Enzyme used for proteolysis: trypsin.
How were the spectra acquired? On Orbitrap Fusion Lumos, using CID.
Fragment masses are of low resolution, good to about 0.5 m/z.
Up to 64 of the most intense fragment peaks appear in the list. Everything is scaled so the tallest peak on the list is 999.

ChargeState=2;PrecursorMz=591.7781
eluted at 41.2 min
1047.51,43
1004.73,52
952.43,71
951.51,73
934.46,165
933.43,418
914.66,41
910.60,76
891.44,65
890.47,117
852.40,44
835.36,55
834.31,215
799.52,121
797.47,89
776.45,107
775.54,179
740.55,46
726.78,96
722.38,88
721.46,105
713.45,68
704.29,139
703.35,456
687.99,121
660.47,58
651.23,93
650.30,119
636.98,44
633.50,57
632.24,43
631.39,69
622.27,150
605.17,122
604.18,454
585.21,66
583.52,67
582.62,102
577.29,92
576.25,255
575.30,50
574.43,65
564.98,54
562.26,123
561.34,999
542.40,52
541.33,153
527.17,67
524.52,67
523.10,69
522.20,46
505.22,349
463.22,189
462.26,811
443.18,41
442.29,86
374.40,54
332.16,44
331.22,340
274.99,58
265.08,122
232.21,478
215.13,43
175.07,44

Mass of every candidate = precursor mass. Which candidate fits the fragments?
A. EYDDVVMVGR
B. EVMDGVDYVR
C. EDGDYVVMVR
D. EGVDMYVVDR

Option A.

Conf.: 99%
Marked peaks:
561.34,y5
462.26,y4
232.21,y2
703.35,b6-H2O
604.18,b5-H2O
933.43,b8-H2O
505.22,b4-H2O
331.22,y3
834.31,b7-H2O
463.22,y4 M+1
775.54,y7
934.46,b8-H2O M+1
622.27,b5
704.29,b6-H2O M+1
562.26,y5 M+1
605.17,b5-H2O M+1
265.08,a2
890.47,y8
776.45,y7 M+1
721.46,b6
582.62,prec-H2O²⁺
951.51,b8
523.10,b4
891.44,y8 M+1
660.47,y6
175.07,y1
852.40,b7
215.13,y2-NH3